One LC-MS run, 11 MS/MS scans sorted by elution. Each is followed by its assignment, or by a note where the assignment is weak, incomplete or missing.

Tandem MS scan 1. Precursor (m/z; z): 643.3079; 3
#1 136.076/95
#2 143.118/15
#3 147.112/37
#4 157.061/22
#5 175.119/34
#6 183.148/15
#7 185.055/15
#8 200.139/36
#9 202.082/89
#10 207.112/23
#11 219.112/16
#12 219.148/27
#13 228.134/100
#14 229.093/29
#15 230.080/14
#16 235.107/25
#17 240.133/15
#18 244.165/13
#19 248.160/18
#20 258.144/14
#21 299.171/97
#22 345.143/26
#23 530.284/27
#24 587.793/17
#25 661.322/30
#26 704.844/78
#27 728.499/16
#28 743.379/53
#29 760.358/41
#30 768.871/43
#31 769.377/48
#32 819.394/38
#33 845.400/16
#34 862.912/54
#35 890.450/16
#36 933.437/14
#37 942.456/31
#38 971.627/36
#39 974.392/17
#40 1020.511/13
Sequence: SNSTQSFDEALREAGASR as its M+2 isotope
Estimated confidence: 90%
Could also be: nothing close
Modifications: none; Molecular formula: C77H124N26O32; Monoisotopic mass: 1924.8875 Da; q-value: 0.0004
Fragment ions:
y1+ +R	175.119
y10++	530.284
y11++ +D	587.793
y12++ +F	661.322
y13++ +S	704.844
y14++ +Q	768.871
y15++ +T	819.394
y16++ +S	862.912
b2+ +SN	202.082
y14-NH3++	760.358
b2-NH3+	185.055
y14++ M+1	769.377

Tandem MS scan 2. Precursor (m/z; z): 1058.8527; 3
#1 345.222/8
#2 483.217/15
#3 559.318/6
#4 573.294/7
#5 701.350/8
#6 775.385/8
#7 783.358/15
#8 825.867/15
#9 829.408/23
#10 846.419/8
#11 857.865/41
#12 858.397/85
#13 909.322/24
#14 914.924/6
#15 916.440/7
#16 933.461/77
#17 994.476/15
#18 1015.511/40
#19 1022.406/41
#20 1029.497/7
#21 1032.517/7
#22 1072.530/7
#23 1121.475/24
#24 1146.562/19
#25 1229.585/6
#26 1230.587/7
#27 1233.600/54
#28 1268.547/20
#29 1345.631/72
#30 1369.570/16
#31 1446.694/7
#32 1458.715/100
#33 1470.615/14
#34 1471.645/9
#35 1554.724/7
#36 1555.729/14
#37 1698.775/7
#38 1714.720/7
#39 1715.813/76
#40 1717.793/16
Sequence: RTESVQQSVGGTDIPGDNVSNVSASEVDVAR as its M+1 isotope
Estimated confidence: 99%
Could also be: nothing close
Modifications: none; Molecular formula: C128H213N41O53; Monoisotopic mass: 3172.5232 Da; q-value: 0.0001
Fragment ions:
y3+ +VAR	345.222
y5+ +VD	559.318
y7+ +SE	775.385
y8+ +A	846.419
y9+ +S	933.461
y10+ +V	1032.517
y11+ +N	1146.562
y12+ +S	1233.600
y14+ +NV	1446.694
y17+ +PGD	1715.813
y17++	858.397
b5+	573.294
b6+ +Q	701.350
b7+ +Q	829.408
b8+ +S	916.440
b9+ +V	1015.511
b10+ +G	1072.530
b12+ +GT	1230.587
b13+ +D	1345.631
b14+ +I	1458.715
b15+ +P	1555.729
y17-NH3+	1698.775
internal PGDNV	483.217

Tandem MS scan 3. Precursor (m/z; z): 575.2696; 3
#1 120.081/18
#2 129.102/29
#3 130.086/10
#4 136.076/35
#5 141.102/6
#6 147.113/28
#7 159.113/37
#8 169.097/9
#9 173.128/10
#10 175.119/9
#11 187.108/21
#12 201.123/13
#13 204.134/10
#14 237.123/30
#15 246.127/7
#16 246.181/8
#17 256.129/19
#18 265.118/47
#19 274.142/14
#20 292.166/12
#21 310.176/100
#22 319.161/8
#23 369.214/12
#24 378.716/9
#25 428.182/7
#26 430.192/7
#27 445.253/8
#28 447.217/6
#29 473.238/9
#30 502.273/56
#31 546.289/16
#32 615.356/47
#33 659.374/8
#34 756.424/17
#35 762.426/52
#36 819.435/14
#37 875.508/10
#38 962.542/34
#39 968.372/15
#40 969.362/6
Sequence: AGLC(+57.02)IGDSGDPLVQDGK, carrying a sodium ion in place of a proton (+21.982 Da) at an undetermined site
Estimated confidence: 40%
Could also be: none of these (60%)
Fragment ions:
y1+ +K	147.113
y2+ +G	204.134
y3+ +D	319.161
y4+ +Q	447.217
y5+ +V	546.289
y6+ +L	659.374
y7+ +P	756.424
y7++	378.716
b10+	968.372
y1-H2O+	129.102
y1-NH3+	130.086
y2-NH3+	187.108
y4-NH3+	430.192

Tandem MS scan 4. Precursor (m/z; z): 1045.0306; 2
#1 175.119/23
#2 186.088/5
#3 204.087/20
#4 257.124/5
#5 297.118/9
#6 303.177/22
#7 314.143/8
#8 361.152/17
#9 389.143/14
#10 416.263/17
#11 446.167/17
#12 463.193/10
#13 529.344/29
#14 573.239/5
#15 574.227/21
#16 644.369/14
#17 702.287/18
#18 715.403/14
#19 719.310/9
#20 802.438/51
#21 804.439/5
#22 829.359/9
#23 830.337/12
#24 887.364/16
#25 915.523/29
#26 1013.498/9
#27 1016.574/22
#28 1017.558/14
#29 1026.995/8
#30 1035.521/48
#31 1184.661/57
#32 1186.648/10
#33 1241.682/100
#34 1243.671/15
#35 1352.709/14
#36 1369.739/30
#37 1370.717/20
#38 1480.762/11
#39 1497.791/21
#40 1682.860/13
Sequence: QGGYGQQQGPATLSADLIQR as its M+1 isotope
Estimated confidence: 99%
Could also be: nothing close
Modifications: none; Molecular formula: C88H142N28O31; Monoisotopic mass: 2087.0396 Da; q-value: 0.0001; From protein: Uncharacterized protein (100123519, A0A7M7HB81); Residues: 448-467
Fragment ions:
y1+ +R	175.119
y2+ +Q	303.177
y3+ +I	416.263
y4+ +L	529.344
y5+ +D	644.369
y6+ +A	715.403
y7+ +S	802.438
y8+ +L	915.523
y9+ +T	1016.574
y11+ +PA	1184.661
y12+ +G	1241.682
y13+ +Q	1369.739
y14+ +Q	1497.791
y16+ +GQ	1682.860
b2+ +QG	186.088
b5+ +GYG	463.193
b7+ +QQ	719.310
y13-NH3+	1352.709
y14-NH3+	1480.762
y15-H2O++	804.439
b4-NH3+	389.143
b5-NH3+	446.167
b6-H2O+	573.239
b6-NH3+	574.227
b7-NH3+	702.287
b8-H2O+	829.359
b8-NH3+	830.337
b9-NH3+	887.364
precursor-H2O++	1035.521
internal QQ	257.124
internal GQQ	314.143

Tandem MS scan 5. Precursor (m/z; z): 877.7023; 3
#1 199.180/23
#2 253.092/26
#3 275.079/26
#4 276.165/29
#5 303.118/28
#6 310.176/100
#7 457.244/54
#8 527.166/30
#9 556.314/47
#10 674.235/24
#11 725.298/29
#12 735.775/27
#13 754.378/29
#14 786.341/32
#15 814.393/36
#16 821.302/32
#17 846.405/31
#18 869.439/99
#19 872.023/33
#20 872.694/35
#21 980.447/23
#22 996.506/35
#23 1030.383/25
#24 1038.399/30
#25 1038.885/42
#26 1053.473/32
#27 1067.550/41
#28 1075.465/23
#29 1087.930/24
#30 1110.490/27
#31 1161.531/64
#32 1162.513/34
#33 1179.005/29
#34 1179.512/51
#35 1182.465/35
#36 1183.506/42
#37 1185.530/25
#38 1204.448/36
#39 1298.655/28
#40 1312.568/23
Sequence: NC(+57.02)HDFFFVDHEYEPSEVFYK with a sodium ion in place of a proton (+21.982 Da); the site is not settled
Estimated confidence: 90%
Could also be: nothing close
From protein: Uncharacterized protein (100118565, A0A7M6UW47); Residues: 559-578
Fragment ions:
y2+ +YK	310.176
y3+ +F	457.244
y4+ +V	556.314
y7+ +PSE	869.439
y9+ +YE	1161.531
y17++	1110.490
y18++ +H	1179.005
y18+++	786.341
b2+ +NC(+57.02)	275.079
b4+ +HD	527.166
b5+ +F	674.235
b6+ +F	821.302
b9+ +FVD(+21.98)	1204.448
b11++ +HE	735.775
b16++	1038.399
b17++ +V	1087.930
y6-H2O+	754.378
precursor-NH3+++	872.023
internal HD	253.092
y18++ M+1	1179.512

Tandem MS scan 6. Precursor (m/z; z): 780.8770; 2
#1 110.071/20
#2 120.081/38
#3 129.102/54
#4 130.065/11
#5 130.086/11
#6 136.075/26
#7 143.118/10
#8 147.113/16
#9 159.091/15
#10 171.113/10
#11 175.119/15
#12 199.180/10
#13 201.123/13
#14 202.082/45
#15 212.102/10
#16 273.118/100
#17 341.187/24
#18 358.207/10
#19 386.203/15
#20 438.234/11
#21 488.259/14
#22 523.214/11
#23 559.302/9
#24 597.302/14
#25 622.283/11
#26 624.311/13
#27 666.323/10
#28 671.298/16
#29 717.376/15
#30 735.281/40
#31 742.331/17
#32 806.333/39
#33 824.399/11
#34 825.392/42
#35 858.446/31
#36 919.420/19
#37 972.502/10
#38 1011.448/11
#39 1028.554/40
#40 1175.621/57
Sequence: GLLGNWIAPNDM(+15.99)DK as its M+1 isotope
Estimated confidence: 60%
Could also be: GLLGN(+0.98)WIAPNDM(+15.99)DK (20%); none of these (20%)
Fragment ions, taking the likeliest candidate:
y1+ +K	147.113
y7+	806.333
y8+ +I	919.420
b2+ +GL	171.113
y1-H2O+	129.102
y1-NH3+	130.086
y6-CH4SO+	671.298
b5-NH3+	438.234
b6-NH3+	624.311
a2+	143.118
W immonium	159.091

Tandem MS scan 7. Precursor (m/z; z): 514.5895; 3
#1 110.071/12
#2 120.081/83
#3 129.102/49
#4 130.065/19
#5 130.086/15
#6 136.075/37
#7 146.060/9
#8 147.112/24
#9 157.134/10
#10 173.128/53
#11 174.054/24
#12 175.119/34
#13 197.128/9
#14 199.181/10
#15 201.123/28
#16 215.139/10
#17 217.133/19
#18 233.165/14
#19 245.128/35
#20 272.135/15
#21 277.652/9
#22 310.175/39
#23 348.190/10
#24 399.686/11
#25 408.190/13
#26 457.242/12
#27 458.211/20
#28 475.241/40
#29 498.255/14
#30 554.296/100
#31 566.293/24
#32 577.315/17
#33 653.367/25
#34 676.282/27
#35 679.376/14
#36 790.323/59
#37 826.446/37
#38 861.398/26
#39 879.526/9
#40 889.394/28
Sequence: RDWW(+31.99)NVVPFYK
Estimated confidence: 85%
Could also be: none of these (15%)
Modifications: dioxidation on W4; Molecular formula: C75H100N18O18; Monoisotopic mass: 1540.7463 Da; Precursor error: +0.2 ppm; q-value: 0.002
Fragment ions:
y1+ +K	147.112
y2+ +Y	310.175
y3+ +F	457.242
y4+ +P	554.296
y4++	277.652
y5+ +V	653.367
b2+ +RD	272.135
b3+ +W	458.211
b4+ +W(+31.99)	676.282
b5+ +N	790.323
b6+ +V	889.394
y1-H2O+	129.102
y1-NH3+	130.086
a6+	861.398
internal VP	197.128
internal PF-CO	217.133
internal PF	245.128
internal PFY	408.190
F immonium	120.081
Y immonium	136.075

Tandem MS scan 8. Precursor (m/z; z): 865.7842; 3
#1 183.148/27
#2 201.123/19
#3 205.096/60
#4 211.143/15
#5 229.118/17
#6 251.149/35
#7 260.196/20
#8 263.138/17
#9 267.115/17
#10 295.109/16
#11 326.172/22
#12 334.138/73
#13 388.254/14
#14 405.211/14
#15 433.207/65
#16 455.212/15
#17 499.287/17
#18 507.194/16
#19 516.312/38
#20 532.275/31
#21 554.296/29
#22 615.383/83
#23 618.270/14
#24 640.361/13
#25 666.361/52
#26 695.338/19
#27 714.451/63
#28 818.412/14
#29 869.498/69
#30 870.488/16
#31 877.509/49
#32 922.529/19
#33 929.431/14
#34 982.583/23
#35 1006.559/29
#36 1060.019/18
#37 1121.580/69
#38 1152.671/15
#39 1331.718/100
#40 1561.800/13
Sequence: AKPNSAEELLFDEEVSVLFETVK as its M+1 isotope
Estimated confidence: 45%
Could also be: none of these (55%)
Fragment ions:
y8+	922.529
b19++	1060.019

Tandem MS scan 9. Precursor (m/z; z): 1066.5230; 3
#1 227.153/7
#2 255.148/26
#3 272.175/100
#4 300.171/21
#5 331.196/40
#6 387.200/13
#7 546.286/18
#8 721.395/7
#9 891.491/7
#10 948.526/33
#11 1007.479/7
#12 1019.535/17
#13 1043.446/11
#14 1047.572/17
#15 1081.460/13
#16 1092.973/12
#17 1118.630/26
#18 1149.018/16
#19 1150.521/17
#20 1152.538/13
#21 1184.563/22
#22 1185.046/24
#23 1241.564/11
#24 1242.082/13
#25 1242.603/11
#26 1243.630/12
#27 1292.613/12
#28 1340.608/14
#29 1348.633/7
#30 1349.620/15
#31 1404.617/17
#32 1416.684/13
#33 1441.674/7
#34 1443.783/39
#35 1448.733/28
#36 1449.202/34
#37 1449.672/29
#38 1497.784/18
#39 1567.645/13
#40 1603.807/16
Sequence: WISLNTLALVTETSVYHWSM(+15.99)EGDSQPSK as its M+2 isotope
Estimated confidence: 85%
Could also be: none of these (15%)
Modifications: oxidation on M20; Molecular formula: C142H215N35O47S; Monoisotopic mass: 3194.5230 Da; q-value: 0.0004; From protein: Clathrin heavy chain (100114717, A0A7M7LK07); Residues: 113-140
Fragment ions:
y3+ +PSK	331.196
y5+ +SQ	546.286
y10+	1081.460
y13+ +YHW	1567.645
y20++	1149.018
y24++	1348.633
b2+ +WI	300.171
b3+ +S	387.200
a2+	272.175

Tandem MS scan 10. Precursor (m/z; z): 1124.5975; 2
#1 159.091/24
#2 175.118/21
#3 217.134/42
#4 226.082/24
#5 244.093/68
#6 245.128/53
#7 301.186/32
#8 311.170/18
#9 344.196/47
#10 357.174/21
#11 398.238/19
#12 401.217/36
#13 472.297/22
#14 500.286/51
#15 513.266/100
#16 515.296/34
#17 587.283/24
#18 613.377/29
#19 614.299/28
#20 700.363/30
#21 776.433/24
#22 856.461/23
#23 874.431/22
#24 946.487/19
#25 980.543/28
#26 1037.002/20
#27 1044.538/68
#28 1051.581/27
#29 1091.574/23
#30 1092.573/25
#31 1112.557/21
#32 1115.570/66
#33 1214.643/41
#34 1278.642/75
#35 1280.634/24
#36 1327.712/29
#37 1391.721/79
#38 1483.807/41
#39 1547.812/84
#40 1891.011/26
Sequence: ENIPFVGVLYAGLM(+15.99)ITPDGPK as its M+1 isotope
Estimated confidence: 99%
Could also be: nothing close
Modifications: oxidation on M14; Molecular formula: C104H163N23O30S; Monoisotopic mass: 2246.1657 Da; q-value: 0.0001; From protein: Trifunctional purine biosynthetic protein adenosine-3 (A0A7M7G3M4); Residues: 267-287
Fragment ions:
y3+ +GPK	301.186
y5+ +PD	513.266
y8+ +M(+15.99)IT	874.431
y10+ +GL	1044.538
y11+ +A	1115.570
y12+ +Y	1278.642
y13+ +L	1391.721
y15+ +GV	1547.812
y18+ +PFV	1891.011
b2+ +EN	244.093
b3+ +I	357.174
b6+ +PFV	700.363
b8+ +GV	856.461
y10-CH4SO+	980.543
y11-CH4SO+	1051.581
y12-CH4SO+	1214.643
y15-CH4SO+	1483.807
b2-H2O+	226.082
internal PF-CO	217.134
internal PF	245.128
internal PFV	344.196
internal PFVG	401.217
internal PFVGV	500.286

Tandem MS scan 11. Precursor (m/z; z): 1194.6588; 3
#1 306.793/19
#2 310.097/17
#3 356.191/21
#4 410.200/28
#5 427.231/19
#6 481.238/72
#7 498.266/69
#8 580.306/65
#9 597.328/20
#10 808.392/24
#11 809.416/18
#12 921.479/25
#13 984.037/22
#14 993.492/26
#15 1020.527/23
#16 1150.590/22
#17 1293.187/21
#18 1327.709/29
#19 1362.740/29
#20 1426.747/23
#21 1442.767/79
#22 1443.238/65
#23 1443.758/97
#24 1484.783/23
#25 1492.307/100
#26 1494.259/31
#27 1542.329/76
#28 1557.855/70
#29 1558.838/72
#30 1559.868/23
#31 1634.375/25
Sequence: AAVANAVVETAVNIIESNKGAPVLVEVLNAFNNTK as its M+2 isotope
Estimated confidence: 90%
Could also be: nothing close
Modifications: none; Molecular formula: C158H263N43O51; Monoisotopic mass: 3578.9308 Da; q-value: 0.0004; From protein: Alanine--tRNA ligase (A0A7M7QGL2); Residues: 838-872
Fragment ions:
y7+	808.392
y8+ +L	921.479
y9+ +V	1020.527
y14+	1557.855
y25++	1327.709
y27++ +ET	1442.767
y28++ +V	1492.307
y31++ +NAV	1634.375
b5+	427.231
b6+ +A	498.266
b7+ +V	597.328
y13-NH3+	1443.758
b5-NH3+	410.200
b6-NH3+	481.238
b7-NH3+	580.306
internal AVAN	356.191

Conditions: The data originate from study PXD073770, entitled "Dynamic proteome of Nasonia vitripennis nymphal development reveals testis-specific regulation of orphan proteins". Sample species: Nasonia vitripennis. Protease: trypsin. The experiment used Q Exactive HF as its mass spectrometer.